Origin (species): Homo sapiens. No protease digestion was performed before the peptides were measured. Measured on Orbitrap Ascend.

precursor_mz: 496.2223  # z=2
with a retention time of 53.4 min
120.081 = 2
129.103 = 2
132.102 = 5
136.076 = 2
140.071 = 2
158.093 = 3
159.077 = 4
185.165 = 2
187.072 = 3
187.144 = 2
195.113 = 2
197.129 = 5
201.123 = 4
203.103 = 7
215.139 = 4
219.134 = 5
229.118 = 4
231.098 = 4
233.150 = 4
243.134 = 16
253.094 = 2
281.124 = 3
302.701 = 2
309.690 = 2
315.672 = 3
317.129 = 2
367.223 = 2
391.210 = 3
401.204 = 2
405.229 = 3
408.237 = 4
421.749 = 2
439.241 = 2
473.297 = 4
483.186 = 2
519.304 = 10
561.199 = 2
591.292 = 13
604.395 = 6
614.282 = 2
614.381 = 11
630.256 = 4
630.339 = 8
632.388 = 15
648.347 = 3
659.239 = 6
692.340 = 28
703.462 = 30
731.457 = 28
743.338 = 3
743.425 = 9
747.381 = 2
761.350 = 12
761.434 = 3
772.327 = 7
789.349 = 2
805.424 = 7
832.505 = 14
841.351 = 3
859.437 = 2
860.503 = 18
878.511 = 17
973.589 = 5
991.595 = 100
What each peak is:
120.081 Imm-F
132.102 y1
203.103 a2
231.098 b2
243.134 y2-18
614.282 y5
743.338 y6-18
761.350 y6
Shortlist: {"TEFTDHEL": 0.90}
PTMs: none | Calculated monoisotopic mass: 990.4294 Da | Bond coverage: 3 of 7 | Precursor neutral mass: 990.430 Da